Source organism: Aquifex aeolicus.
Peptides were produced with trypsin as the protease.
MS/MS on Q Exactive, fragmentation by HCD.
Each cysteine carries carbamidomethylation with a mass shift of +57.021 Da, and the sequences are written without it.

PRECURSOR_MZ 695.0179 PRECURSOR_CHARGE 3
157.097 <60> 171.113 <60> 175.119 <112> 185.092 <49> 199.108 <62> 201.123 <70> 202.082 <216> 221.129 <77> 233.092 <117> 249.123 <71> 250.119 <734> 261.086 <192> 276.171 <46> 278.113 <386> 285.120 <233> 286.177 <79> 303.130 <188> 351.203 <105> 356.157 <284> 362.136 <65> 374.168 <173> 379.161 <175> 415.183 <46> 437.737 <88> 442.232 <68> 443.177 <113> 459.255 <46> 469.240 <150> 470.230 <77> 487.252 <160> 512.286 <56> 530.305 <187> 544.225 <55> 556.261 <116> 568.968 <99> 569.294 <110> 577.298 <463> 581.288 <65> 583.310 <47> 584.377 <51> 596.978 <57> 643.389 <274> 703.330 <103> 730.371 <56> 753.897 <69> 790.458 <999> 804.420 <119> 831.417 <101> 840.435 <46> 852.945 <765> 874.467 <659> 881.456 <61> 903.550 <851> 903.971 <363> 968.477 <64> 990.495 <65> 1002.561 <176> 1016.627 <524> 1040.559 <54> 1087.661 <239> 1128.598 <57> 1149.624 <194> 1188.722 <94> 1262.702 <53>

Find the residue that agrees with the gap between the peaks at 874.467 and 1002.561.
For a gap of 128.094, the match is lysine (K), with residue mass 128.095.

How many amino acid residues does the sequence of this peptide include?
Its length is 18 residues.

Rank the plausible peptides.
NYTPTDELFKPSIPEGFK
Confidence in the match: confident
Competing matches: none

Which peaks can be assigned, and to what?
250.12 = a2, 261.09 = b2-NH3, 276.17 = y2-H2O, 278.11 = b2, 351.20 = y3, 362.14 = b3-NH3, 379.16 = b3, 415.18 = internal TPTD, 437.74 = y8++, 443.18 = internal PTDE, 556.26 = internal PTDEL, 568.97 = y15+++, 577.30 = y5, 703.33 = internal PTDELF, 753.90 = y13++, 804.42 = y14++, 852.95 = y15++, 874.47 = y8, 1002.56 = y9, 1149.62 = y10
Probably mixed in: SNTALIFINQIR [z=2] - 175.12 = y1, 202.08 = b2, 303.13 = b3, 374.17 = b4, 487.25 = b5, 530.31 = y4, 643.39 = y5, 790.46 = y6, 1016.63 = y8, 1087.66 = y9